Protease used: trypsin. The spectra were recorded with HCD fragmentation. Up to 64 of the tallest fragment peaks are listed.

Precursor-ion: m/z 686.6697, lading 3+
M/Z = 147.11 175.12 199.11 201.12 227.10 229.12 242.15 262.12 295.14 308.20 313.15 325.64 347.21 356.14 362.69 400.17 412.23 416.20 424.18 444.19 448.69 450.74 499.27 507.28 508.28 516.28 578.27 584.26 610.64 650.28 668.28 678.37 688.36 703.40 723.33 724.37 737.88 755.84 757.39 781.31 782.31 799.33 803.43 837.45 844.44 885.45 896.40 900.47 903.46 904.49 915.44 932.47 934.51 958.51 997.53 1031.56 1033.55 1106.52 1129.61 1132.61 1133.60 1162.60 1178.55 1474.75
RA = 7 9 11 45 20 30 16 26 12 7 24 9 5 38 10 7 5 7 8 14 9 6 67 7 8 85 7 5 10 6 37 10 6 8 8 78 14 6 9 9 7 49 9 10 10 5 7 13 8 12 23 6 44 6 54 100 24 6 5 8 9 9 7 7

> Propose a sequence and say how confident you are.
VEPEEPSQMPPLPQSHQK
How sure: very strong

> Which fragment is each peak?
y1+ 147.11
y3+ 412.23
y6+ 724.37
y6++ 362.69
y7+ 837.45
y8+ 934.51
y9+ 1031.56
y9++ 516.28
y10+ 1162.60
y13+ 1474.75
y13++ 737.88
y16++ 915.44
y16+++ 610.64
b2+ 229.12
b5+ 584.26
b8+ 896.40
y9-H2O++ 507.28
a2+ 201.12
EP-CO internal 199.11
EP internal 227.10
PSQ-H2O internal 295.14
PPL internal 308.20
PSQ internal 313.15
EPE internal 356.14
PSQM internal 444.19
PQSHQ internal 578.27
PEEPSQ internal 668.28